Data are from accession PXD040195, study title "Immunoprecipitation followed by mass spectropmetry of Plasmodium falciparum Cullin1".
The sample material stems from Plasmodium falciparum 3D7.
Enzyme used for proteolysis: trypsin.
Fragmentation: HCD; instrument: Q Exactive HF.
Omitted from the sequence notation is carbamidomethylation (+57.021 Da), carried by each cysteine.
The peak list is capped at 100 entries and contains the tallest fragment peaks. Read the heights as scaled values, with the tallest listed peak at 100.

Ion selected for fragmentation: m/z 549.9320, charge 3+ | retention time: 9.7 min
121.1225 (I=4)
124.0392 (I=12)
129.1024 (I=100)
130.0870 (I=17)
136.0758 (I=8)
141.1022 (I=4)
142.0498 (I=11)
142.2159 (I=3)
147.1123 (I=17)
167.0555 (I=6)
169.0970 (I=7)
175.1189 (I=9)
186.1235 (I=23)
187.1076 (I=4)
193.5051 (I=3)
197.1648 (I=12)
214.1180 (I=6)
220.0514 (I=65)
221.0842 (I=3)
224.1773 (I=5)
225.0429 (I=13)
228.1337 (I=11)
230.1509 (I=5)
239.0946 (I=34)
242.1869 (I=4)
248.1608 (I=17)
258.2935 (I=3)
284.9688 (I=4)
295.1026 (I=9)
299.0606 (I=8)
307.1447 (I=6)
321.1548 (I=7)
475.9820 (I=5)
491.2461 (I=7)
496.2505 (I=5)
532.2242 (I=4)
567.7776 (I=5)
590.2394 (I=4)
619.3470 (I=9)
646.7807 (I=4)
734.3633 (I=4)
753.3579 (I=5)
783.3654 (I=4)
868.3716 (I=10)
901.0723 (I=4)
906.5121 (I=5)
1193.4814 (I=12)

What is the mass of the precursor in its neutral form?
It comes to 1646.774 Da, via (m/z − 1.00728) × 3.

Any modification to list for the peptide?
None.

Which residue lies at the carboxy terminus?
The residue is lysine (K).

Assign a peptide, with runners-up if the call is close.
KINVDDDNDKNETK (very high, 99%)

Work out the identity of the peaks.
129.1024 -> y1-H2O; 248.1608 -> y2; 147.1123 -> y1; 130.0870 -> y1-NH3; 1193.4814 -> y10; 619.3470 -> y5; 491.2461 -> y4; 230.1509 -> y2-H2O; 224.1773 -> b2-H2O; 734.3633 -> y6; 646.7807 -> y11^2; 783.3654 -> b7-NH3; 242.1869 -> b2

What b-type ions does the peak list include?
b2.

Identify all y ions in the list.
y1, y2, y4, y5, y6, y10 and y11.

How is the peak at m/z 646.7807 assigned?
Identity of m/z 646.7807: y11^2 - the last 11 residues (VDDDNDKNETK), charge 2+.

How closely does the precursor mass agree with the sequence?
Taking 549.9322 as the calculated m/z, the error equals -0.4 ppm.